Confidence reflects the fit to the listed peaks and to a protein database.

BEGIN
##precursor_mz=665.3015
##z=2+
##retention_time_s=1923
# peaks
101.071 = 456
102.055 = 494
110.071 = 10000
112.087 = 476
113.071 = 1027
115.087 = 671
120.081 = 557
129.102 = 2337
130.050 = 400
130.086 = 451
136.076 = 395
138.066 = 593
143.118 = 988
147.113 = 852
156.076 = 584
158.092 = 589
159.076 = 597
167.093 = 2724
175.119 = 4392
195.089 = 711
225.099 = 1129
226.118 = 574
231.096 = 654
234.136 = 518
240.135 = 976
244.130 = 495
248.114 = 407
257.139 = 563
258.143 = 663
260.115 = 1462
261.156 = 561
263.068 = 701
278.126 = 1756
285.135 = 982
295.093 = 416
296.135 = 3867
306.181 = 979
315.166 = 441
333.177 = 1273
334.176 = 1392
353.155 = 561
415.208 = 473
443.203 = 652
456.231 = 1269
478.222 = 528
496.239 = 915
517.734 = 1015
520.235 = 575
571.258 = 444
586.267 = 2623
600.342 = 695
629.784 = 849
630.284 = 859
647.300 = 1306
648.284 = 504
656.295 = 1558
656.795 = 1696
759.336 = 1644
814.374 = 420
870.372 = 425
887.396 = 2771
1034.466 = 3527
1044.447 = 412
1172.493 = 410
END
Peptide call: ASHFQSH(+57.02)SSER (likely, 70%)
Fragment assignments:
mz,ion
175.119,y1
478.222,y4
759.336,y6
887.396,y7
1034.466,y8
517.734,y8^2+
586.267,y9^2+
629.784,y10^2+
159.076,b2
296.135,b3
443.203,b4
571.258,b5
158.092,y1-17
870.372,y7-17
278.126,b3-18
415.208,a4
656.295,precursor-18^2+
225.099,int. SH
257.139,int. HF-28
285.135,int. HF
101.071,Q immonium
102.055,E immonium
110.071,H immonium
112.087,R-17 immonium
120.081,F immonium
630.284,y10^2+ M+1
656.795,precursor-18^2+ M+1

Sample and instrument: The specimen is from Homo sapiens. The study evaluates tape stripping of the stratum corneum as a non-invasive way to profile the skin proteome in actinic keratosis. Tape strips from lesional and normal skin of five patients were analysed by label-free LC-MS/MS, each in two technical replicate injections. Recorded for this sample: material: skin stratum corneum (tape strip); clinical group: actinic keratosis lesion. Enzymatic digestion was performed using trypsin. Instrument and fragmentation method: Q Exactive, HCD.